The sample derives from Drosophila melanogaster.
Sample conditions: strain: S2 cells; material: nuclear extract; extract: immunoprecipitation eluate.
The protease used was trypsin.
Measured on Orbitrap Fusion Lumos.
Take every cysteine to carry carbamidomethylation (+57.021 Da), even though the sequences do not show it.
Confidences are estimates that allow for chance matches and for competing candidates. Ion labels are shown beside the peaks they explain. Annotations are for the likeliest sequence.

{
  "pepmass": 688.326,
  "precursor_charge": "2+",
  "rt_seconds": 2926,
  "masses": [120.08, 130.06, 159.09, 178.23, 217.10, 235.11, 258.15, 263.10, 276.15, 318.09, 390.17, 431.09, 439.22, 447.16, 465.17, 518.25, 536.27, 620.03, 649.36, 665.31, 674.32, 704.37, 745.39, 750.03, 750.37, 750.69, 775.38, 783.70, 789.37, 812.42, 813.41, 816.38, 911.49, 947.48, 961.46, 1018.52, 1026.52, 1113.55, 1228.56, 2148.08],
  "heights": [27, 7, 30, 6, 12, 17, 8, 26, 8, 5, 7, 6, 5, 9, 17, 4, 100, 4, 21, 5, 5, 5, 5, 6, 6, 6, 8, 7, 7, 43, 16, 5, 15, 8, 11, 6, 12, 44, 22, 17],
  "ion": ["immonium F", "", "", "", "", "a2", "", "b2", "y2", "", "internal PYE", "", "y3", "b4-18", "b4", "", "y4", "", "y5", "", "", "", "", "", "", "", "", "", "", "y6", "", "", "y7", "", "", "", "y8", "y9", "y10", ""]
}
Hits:
  FDSDVYLPYEK - 0.99
Modified residues: none
Chemical formula: C65H90N12O21
Theoretical neutral mass: 1374.6343 Da
Matched intensity: 65%
Cleavages seen: 9 of 10
Source protein: Aconitate hydratase, mitochondrial (mAcon1, Q9VIE8)
Taxon: Drosophila melanogaster
Observed mass: 1374.637 Da